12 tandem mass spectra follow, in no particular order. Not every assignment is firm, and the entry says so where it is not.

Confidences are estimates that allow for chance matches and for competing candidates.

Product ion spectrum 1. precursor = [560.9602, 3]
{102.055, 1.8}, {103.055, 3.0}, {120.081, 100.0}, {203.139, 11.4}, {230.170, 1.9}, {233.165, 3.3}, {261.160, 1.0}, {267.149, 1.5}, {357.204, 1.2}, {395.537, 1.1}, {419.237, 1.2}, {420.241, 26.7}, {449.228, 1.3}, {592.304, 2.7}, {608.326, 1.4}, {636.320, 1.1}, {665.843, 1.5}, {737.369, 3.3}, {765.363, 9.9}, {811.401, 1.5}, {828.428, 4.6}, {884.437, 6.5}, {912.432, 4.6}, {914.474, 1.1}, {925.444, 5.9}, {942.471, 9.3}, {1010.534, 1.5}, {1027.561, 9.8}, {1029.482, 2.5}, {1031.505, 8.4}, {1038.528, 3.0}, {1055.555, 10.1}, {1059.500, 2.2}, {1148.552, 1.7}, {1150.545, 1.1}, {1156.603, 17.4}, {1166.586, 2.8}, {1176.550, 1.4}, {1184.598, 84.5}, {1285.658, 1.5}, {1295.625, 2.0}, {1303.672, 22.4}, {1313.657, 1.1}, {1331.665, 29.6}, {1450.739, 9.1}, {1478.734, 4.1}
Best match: [+304.2071]-DHRDNLEFFLA (99%)
PTMs: a TMTpro tag on the N-terminus | Mass error: -0.3 ppm | Residues the ladder does not order: H2-R3, L10-A11
Matched peaks:
- y2 +LA, 203.14
- b1 +[+304.2071]-D, 420.24
- b3 2+ +HR, 357.20
- b4 +D, 828.43
- b5 +N, 942.47
- b6 +L, 1055.56
- b7 +E, 1184.60
- b8 +F, 1331.67
- b9 +F, 1478.73
- b4-NH3, 811.40
- b5-NH3, 925.44
- b6-NH3, 1038.53
- b7-H2O, 1166.59
- b8-H2O, 1313.66
- a5, 914.47
- a6, 1027.56
- a7, 1156.60
- a8, 1303.67
- a9, 1450.74
- FL-CO internal, 233.17
- FL internal, 261.16
- imm. E, 102.06
- imm. F, 120.08

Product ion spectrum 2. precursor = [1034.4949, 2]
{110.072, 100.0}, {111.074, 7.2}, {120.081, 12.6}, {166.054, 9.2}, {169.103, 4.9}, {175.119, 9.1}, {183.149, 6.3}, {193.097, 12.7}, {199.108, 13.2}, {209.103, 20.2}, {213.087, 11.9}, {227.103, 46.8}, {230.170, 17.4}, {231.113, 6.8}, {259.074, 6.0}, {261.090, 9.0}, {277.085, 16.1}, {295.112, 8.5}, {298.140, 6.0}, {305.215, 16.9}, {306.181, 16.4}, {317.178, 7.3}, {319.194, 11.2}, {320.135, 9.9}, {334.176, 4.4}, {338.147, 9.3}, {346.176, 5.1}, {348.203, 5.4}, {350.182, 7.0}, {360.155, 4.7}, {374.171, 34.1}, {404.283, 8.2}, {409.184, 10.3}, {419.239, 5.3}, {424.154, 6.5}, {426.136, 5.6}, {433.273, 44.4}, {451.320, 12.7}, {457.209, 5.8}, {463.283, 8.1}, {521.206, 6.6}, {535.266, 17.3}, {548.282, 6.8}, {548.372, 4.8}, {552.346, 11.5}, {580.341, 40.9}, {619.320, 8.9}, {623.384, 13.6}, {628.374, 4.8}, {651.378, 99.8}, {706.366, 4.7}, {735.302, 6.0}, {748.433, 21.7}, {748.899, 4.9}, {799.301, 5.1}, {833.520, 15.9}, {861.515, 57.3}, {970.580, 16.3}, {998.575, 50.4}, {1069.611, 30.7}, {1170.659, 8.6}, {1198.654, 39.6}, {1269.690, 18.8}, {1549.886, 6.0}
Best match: [+304.2071]-QFAPIHAEAPEFMEM[+15.9949] (65%); alternatively [+304.2071]-QFAPIHAEAPEFM[+15.9949]EM (30%)
The doubt is over which residue is modified.
Matched peaks (top candidate):
- y1 +M[+15.9949], 166.05
- y3 +ME, 426.14
- y6 +PEF, 799.30
- b1 +[+304.2071]-Q, 433.27
- b2 +F, 580.34
- b3 +A, 651.38
- b4 +P, 748.43
- b5 +I, 861.52
- b6 +H, 998.58
- b7 +A, 1069.61
- b8 +E, 1198.65
- b9 +A, 1269.69
- y2-H2O, 277.09
- y6-CH4SO, 735.30
- a2, 552.35
- a3, 623.38
- a5, 833.52
- a6, 970.58
- a8, 1170.66
- PE-CO internal, 199.11
- HA internal, 209.10
- PE internal, 227.10
- ME internal, 261.09
- EAP internal, 298.14
- HAE-H2O internal, 320.14
- HAE internal, 338.15
- PIH internal, 348.20
- PEF internal, 374.17
- HAEA internal, 409.18
- APIH internal, 419.24
- PIHAE internal, 548.28
- PIHAEA internal, 619.32
- imm. H, 110.07
- imm. F, 120.08
- cleaved tag, 305.22
- imm. H M+1, 111.07

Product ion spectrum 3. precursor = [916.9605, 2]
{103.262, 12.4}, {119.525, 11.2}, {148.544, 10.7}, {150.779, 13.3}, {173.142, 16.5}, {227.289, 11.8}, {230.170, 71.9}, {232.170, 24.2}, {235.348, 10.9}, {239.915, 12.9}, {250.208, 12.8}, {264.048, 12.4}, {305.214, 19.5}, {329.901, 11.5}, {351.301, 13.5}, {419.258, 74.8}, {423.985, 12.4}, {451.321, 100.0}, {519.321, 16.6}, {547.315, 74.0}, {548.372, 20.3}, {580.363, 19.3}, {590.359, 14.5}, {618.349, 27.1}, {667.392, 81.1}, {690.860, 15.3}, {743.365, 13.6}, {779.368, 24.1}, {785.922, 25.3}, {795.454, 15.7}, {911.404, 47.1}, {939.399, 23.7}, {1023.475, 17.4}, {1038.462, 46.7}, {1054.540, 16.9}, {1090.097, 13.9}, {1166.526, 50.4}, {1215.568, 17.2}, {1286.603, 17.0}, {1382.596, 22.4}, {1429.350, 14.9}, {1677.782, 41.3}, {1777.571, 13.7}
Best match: unidentified

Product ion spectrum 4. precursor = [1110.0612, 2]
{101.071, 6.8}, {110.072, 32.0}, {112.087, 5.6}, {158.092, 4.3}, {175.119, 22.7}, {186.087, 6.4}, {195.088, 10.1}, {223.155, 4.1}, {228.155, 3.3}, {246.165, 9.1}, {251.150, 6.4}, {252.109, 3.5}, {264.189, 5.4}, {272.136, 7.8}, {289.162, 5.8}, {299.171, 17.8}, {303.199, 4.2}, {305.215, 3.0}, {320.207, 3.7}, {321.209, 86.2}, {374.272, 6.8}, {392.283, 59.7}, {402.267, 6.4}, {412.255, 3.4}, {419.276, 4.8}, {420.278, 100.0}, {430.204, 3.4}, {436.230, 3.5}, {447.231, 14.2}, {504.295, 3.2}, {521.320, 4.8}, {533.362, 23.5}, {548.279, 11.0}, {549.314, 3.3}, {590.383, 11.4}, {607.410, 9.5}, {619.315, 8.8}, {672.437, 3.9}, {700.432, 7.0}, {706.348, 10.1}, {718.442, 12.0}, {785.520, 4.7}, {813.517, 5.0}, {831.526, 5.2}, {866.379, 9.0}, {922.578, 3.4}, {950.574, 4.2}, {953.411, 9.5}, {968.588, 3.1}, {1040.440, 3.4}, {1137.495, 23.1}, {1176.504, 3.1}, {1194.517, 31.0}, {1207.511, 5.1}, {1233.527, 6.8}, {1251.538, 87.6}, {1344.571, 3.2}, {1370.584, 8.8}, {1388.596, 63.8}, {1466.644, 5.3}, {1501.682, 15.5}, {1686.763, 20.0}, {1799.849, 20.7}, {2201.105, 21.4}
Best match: no peptide assigned

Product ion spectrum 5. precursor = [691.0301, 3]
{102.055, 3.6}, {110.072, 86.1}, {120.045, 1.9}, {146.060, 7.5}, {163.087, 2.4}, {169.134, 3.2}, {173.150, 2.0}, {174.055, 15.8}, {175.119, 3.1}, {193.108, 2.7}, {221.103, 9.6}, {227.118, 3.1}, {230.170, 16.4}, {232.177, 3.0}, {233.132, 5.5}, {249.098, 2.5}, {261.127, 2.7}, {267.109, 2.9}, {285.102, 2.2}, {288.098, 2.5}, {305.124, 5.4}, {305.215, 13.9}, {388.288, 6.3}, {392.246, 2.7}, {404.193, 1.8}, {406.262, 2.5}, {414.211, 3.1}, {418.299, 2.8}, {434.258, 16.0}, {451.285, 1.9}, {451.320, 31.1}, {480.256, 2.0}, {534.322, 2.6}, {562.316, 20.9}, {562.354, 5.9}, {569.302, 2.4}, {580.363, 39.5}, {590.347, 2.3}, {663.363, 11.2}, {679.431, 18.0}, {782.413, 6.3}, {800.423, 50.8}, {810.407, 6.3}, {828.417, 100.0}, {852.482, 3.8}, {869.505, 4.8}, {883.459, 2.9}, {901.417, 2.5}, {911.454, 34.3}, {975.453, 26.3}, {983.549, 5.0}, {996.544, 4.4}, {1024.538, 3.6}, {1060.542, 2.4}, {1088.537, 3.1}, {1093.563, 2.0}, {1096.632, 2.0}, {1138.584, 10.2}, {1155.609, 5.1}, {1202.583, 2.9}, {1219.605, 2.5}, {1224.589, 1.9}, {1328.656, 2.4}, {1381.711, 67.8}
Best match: [+304.2071]-EQEHM[+15.9949]INW[+3.9949]VEK[+304.2071] (90%)
PTMs: a TMTpro tag on the N-terminus, oxidation on M5, oxidation to kynurenine on W8 and a TMTpro tag on K11 | Mass error: -0.8 ppm | Residues the ladder does not order: E3-H4
Matched peaks:
- y1 +K[+304.2071], 451.32
- y2 +E, 580.36
- y3 +V, 679.43
- y4 +W[+3.9949], 869.51
- y5 +N, 983.55
- y6 +I, 1096.63
- b1 +[+304.2071]-E, 434.26
- b2 +Q, 562.32
- b4 +EH, 828.42
- b5 +M[+15.9949], 975.45
- b6 +I, 1088.54
- b7 +N, 1202.58
- y2-H2O, 562.35
- y4-NH3, 852.48
- b4-H2O, 810.41
- b5-CH4SO, 911.45
- b6-CH4SO, 1024.54
- b7-CH4SO, 1138.58
- b8-CH4SO, 1328.66
- a1, 406.26
- a2, 534.32
- a3, 663.36
- a4, 800.42
- a6, 1060.54
- M[+15.9949]I-CO internal, 233.13
- EH-H2O internal, 249.10
- M[+15.9949]I internal, 261.13
- EH internal, 267.11
- HM[+15.9949] internal, 285.10
- NW[+3.9949] internal, 305.12
- NW[+3.9949]V internal, 404.19
- imm. E, 102.06
- imm. H, 110.07
- cleaved tag, 305.22

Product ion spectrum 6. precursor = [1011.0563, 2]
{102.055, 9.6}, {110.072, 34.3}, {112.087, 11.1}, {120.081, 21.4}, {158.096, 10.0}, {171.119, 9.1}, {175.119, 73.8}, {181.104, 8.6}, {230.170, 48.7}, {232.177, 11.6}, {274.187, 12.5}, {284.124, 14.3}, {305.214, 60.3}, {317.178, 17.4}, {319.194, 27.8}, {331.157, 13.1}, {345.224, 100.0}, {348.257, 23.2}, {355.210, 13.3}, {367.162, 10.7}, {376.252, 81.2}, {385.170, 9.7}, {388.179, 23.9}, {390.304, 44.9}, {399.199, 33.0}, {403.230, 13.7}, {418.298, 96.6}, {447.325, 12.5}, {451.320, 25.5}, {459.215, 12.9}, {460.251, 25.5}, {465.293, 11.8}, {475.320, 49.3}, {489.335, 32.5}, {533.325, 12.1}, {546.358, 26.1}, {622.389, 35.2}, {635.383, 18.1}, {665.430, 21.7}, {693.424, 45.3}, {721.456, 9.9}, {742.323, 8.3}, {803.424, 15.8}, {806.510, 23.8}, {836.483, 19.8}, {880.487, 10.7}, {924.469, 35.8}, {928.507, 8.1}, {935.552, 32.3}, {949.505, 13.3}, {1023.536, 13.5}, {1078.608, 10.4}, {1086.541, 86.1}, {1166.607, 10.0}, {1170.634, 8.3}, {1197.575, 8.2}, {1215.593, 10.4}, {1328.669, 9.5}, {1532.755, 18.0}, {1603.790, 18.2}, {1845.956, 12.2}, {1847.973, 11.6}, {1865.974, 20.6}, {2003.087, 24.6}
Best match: [+304.2071]-LAGFIEPGETIEDAVR (90%)
PTMs: a TMTpro tag on the N-terminus | Mass error: +8.8 ppm | Residues the ladder does not order: P7-E9, T10-E12
Matched peaks:
- y1 +R, 175.12
- y2 +V, 274.19
- y3 +A, 345.22
- y4 +D, 460.25
- y7 +TIE, 803.42
- y10 +PGE, 1086.54
- y11 +E, 1215.59
- y12 +I, 1328.67
- y14 +GF, 1532.76
- y15 +A, 1603.79
- b1 +[+304.2071]-L, 418.30
- b2 +A, 489.34
- b3 +G, 546.36
- b4 +F, 693.42
- b5 +I, 806.51
- b6 +E, 935.55
- y11-H2O, 1197.58
- a1, 390.30
- a4, 665.43
- EPG internal, 284.12
- PGET internal, 385.17
- imm. E, 102.06
- imm. R-NH3, 112.09
- imm. F, 120.08
- cleaved tag, 305.21

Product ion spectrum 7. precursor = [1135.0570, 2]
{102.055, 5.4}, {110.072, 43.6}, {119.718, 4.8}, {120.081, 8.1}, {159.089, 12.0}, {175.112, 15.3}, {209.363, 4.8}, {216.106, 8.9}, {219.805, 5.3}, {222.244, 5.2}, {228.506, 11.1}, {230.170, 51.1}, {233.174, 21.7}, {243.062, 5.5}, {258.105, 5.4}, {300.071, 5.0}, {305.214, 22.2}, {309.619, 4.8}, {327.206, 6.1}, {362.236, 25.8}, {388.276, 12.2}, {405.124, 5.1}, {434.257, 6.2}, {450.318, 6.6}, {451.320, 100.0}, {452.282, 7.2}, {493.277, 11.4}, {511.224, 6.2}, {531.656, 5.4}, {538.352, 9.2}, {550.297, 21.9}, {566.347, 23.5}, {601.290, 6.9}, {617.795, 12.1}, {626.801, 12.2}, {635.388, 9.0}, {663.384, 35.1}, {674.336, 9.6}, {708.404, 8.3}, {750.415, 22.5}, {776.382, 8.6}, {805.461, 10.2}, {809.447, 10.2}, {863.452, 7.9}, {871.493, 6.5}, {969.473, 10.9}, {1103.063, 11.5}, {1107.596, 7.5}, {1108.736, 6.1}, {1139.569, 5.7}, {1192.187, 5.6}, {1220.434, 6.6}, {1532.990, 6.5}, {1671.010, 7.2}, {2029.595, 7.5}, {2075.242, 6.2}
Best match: [+304.2071]-GMGLSMGTM[+15.9949]IC[+57.0215]GWDK[+304.2071] selected as M+1 (85%); alternatively [+304.2071]-GMGLSM[+15.9949]GTMIC[+57.0215]GWDK[+304.2071] selected as M+1 (15%)
The doubt is over which residue is modified.
PTMs: a TMTpro tag on the N-terminus, oxidation on M9, carbamidomethylation on C11 and a TMTpro tag on K15 | Residues the ladder does not order: M6-I10, G12-W13
Matched peaks (top candidate):
- y1 +K[+304.2071], 451.32
- y2 +D, 566.35
- y4 +GW, 809.45
- y5 +C[+57.0215], 969.47
- b1 +[+304.2071]-G, 362.24
- b2 +M, 493.28
- b3 +G, 550.30
- b4 +L, 663.38
- b5 +S, 750.42
- b6-H2O, 863.45
- a4, 635.39
- cleaved tag, 305.21

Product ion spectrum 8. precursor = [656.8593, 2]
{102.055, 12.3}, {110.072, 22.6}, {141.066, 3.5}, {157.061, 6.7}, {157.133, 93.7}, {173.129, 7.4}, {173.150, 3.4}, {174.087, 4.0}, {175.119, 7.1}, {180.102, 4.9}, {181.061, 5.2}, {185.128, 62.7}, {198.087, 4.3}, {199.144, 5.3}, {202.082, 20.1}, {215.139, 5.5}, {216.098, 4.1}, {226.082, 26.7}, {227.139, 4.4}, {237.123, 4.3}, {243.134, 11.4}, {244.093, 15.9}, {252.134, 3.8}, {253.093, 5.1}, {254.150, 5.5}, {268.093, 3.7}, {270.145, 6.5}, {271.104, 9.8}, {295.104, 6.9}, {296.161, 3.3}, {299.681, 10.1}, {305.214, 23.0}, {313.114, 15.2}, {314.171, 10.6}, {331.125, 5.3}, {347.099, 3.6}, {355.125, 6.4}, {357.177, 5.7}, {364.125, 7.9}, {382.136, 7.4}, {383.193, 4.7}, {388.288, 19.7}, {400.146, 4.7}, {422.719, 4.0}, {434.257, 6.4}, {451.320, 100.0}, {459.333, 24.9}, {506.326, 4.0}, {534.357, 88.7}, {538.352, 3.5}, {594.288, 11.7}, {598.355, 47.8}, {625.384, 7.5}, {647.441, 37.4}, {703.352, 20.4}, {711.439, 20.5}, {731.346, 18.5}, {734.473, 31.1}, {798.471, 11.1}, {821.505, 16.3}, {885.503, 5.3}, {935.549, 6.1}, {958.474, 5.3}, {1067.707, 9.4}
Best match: ALENSSLM[+15.9949]K[+304.2071] (99%)
PTMs: oxidation on M8 and a TMTpro tag on K9 | Mass error: +0.9 ppm | Residues the ladder does not order: A1-L2
Matched peaks:
- y1 +K[+304.2071], 451.32
- y2 +M[+15.9949], 598.36
- y3 +L, 711.44
- y4 +S, 798.47
- y5 +S, 885.50
- b2 +AL, 185.13
- b3 +E, 314.17
- y2-CH4SO, 534.36
- y3-CH4SO, 647.44
- y4-CH4SO, 734.47
- y5-CH4SO, 821.51
- y6-CH4SO, 935.55
- b3-H2O, 296.16
- a2, 157.13
- ENS-H2O internal, 313.11
- ENS internal, 331.13
- LEN internal, 357.18
- imm. E, 102.06
- cleaved tag, 305.21

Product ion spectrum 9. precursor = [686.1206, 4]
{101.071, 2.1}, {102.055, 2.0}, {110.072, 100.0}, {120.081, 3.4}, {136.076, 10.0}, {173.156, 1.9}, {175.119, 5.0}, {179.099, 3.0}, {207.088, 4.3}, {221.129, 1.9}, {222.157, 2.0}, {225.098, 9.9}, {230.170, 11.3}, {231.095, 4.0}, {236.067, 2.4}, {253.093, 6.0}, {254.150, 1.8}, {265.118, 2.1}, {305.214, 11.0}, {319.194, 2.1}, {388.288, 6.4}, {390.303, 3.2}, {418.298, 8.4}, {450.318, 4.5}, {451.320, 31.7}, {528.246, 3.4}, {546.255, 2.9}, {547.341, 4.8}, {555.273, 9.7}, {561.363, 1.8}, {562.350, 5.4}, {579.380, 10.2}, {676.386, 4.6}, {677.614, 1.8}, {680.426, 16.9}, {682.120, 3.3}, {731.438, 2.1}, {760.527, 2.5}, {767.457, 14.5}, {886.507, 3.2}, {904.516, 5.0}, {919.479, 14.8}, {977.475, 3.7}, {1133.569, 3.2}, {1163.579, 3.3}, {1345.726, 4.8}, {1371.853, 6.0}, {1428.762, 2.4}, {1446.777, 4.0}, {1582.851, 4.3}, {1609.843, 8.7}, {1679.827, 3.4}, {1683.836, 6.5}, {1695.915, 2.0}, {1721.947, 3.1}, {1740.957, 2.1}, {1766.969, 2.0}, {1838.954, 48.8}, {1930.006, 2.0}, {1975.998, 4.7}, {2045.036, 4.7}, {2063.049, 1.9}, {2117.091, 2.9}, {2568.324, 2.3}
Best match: [+304.2071]-LEEEGDRVITYLDHSTQK[+304.2071] (99%)
PTMs: a TMTpro tag on the N-terminus and a TMTpro tag on K18 | Mass error: +0.2 ppm | Residues the ladder does not order: E4-D6, V8-I9, L12-D13
Matched peaks:
- y1 +K[+304.2071], 451.32
- y2 +Q, 579.38
- y3 +T, 680.43
- y4 +S, 767.46
- y5 +H, 904.52
- b1 +[+304.2071]-L, 418.30
- b2 +E, 547.34
- b3 +E, 676.39
- b6 +EGD, 977.48
- b7 +R, 1133.57
- b9 +VI, 1345.73
- b10 +T, 1446.78
- b11 +Y, 1609.84
- b13 2+ +LD, 919.48
- y2-NH3, 562.35
- y5-H2O, 886.51
- b10-H2O, 1428.76
- a1, 390.30
- HS-H2O internal, 207.09
- HS internal, 225.10
- DH internal, 253.09
- TY internal, 265.12
- imm. Q, 101.07
- imm. E, 102.06
- imm. H, 110.07
- imm. Y, 136.08
- cleaved tag, 305.21

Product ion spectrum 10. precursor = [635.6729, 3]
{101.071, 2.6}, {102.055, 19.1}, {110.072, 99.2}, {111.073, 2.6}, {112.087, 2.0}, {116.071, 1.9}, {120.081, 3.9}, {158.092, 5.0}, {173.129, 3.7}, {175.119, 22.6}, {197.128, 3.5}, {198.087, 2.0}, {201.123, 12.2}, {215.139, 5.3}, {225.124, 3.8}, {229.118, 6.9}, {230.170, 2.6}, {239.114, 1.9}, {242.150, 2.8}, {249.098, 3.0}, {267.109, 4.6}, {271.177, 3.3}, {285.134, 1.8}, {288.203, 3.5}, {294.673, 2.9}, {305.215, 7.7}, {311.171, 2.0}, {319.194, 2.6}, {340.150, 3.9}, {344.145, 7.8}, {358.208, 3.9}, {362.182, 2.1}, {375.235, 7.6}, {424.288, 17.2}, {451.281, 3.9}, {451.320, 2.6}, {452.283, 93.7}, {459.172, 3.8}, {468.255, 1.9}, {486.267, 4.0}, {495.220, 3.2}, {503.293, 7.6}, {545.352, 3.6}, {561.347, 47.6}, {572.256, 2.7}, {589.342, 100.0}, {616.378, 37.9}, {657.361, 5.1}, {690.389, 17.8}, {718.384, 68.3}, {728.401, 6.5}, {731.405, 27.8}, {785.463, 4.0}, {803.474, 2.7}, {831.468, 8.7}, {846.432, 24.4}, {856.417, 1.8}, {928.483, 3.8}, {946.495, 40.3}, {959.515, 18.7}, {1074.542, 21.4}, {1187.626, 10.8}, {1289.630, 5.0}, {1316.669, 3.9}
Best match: [+304.2071]-FHQ[+0.9840]LDIDDLQSIR (99%)
PTMs: a TMTpro tag on the N-terminus and deamidation on Q3 | Mass error: +0.2 ppm | Residues the ladder does not order: none
Matched peaks:
- y1 +R, 175.12
- y2 +I, 288.20
- y3 +S, 375.24
- y4 +Q, 503.29
- y5 +L, 616.38
- y6 +D, 731.41
- y7 +D, 846.43
- y8 +I, 959.52
- y9 +D, 1074.54
- y10 +L, 1187.63
- y11 +Q[+0.9840], 1316.67
- b1 +[+304.2071]-F, 452.28
- b2 +H, 589.34
- b3 +Q[+0.9840], 718.38
- b4 +L, 831.47
- b5 +D, 946.50
- b8 +IDD, 1289.63
- y1-NH3, 158.09
- y2-NH3, 271.18
- y3-NH3, 358.21
- y4-NH3, 486.27
- b5-H2O, 928.48
- a1, 424.29
- a2, 561.35
- a3, 690.39
- a4, 803.47
- SI-CO internal, 173.13
- SI internal, 201.12
- LD internal, 229.12
- HQ[+0.9840]-CO internal, 239.11
- LQ internal, 242.15
- HQ[+0.9840] internal, 267.11
- DID internal, 344.15
- DIDD internal, 459.17
- HQ[+0.9840]LD internal, 495.22
- imm. Q, 101.07
- imm. H, 110.07
- imm. R-NH3, 112.09
- imm. F, 120.08
- cleaved tag, 305.22
- imm. H M+1, 111.07

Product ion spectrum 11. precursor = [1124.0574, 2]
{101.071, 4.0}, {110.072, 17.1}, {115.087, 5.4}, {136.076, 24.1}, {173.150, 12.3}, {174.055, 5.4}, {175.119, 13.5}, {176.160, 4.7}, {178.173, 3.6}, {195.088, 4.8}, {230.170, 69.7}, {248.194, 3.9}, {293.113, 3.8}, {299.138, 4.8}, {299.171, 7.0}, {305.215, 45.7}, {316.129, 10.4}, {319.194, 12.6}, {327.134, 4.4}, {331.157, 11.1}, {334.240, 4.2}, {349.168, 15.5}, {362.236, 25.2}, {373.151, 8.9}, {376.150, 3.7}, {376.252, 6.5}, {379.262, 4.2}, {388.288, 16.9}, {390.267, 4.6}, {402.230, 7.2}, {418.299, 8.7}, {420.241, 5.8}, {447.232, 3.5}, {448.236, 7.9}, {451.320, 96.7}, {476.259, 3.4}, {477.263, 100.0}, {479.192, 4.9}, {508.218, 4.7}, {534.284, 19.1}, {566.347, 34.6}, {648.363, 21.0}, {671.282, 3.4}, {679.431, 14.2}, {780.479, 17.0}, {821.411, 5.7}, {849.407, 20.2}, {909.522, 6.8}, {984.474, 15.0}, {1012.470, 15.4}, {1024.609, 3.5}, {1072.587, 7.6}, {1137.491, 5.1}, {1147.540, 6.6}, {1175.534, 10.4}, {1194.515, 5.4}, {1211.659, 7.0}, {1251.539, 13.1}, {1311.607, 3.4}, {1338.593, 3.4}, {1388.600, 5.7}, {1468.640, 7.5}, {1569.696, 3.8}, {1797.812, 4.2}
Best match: [+304.2071]-GDGPW[+31.9898]YYYETIDK[+304.2071] (90%)
PTMs: a TMTpro tag on the N-terminus, dioxidation on W5 and a TMTpro tag on K13 | Mass error: -1.2 ppm | Residues the ladder does not order: P4-W5
Matched peaks:
- y1 +K[+304.2071], 451.32
- y2 +D, 566.35
- y3 +I, 679.43
- y4 +T, 780.48
- y5 +E, 909.52
- y6 +Y, 1072.59
- b1 +[+304.2071]-G, 362.24
- b2 +D, 477.26
- b3 +G, 534.28
- b5 +PW[+31.9898], 849.41
- b6 +Y, 1012.47
- b7 +Y, 1175.53
- b8 +Y, 1338.59
- a1, 334.24
- a5, 821.41
- a6, 984.47
- a7, 1147.54
- YE internal, 293.11
- YY-CO internal, 299.14
- PW[+31.9898] internal, 316.13
- YY internal, 327.13
- GPW[+31.9898] internal, 373.15
- PW[+31.9898]Y internal, 479.19
- imm. Y, 136.08
- cleaved tag, 305.22

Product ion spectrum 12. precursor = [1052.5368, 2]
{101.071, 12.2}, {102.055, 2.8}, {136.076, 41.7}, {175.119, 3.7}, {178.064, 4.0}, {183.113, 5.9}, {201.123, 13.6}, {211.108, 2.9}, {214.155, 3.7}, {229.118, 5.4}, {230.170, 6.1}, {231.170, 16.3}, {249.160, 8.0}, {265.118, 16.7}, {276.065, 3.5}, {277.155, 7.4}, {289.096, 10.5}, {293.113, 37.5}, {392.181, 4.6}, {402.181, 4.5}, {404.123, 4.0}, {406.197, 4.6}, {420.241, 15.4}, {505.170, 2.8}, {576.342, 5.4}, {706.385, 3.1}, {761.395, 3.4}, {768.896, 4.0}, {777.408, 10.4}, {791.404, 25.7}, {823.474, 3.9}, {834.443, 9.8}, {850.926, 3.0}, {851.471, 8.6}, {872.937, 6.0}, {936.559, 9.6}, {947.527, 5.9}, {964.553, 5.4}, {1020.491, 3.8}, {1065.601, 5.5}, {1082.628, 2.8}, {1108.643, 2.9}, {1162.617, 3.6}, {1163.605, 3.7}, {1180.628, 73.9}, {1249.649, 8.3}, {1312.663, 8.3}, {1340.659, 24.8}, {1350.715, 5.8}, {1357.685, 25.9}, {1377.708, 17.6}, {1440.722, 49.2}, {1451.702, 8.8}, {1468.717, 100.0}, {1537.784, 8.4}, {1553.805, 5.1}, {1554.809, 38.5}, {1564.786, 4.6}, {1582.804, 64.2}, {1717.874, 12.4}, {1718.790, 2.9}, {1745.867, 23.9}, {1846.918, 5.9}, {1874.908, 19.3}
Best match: [+304.2071]-DRFQLTDC[+57.0215]QIYEVL (99%)
PTMs: a TMTpro tag on the N-terminus and carbamidomethylation on C8 | Mass error: -1.9 ppm | Residues the ladder does not order: F3-Q4, V13-L14
Matched peaks:
- y2 +VL, 231.17
- b1 +[+304.2071]-D, 420.24
- b2 +R, 576.34
- b4 +FQ, 851.47
- b5 +L, 964.55
- b6 +T, 1065.60
- b7 +D, 1180.63
- b8 +C[+57.0215], 1340.66
- b9 +Q, 1468.72
- b10 2+ +I, 791.40
- b11 2+ +Y, 872.94
- b3-NH3, 706.39
- b4-NH3, 834.44
- b5-NH3, 947.53
- b7-H2O, 1162.62
- b7-NH3, 1163.61
- b9-NH3, 1451.70
- b10-NH3, 1564.79
- a4, 823.47
- a5, 936.56
- a8, 1312.66
- a9, 1440.72
- EV-CO internal, 201.12
- EV-H2O internal, 211.11
- EV internal, 229.12
- IY-CO internal, 249.16
- YE-CO internal, 265.12
- DC[+57.0215] internal, 276.07
- IY internal, 277.16
- C[+57.0215]Q internal, 289.10
- YE internal, 293.11
- YEV internal, 392.18
- C[+57.0215]QI internal, 402.18
- DC[+57.0215]Q internal, 404.12
- IYE internal, 406.20
- TDC[+57.0215]Q internal, 505.17
- imm. Q, 101.07
- imm. E, 102.06
- imm. Y, 136.08

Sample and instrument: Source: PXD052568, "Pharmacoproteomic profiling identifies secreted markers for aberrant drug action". The biological source of the sample is Homo sapiens. Secretome or cell samples prepared by SP3 with trypsin/LysC digestion, TMT or TMTpro labelling, and high-pH reversed-phase fractionation. Nano-LC C18 (50 cm) separation, data-dependent HCD on Q Exactive or Orbitrap Fusion Lumos. Peptides were generated by digestion with trypsin.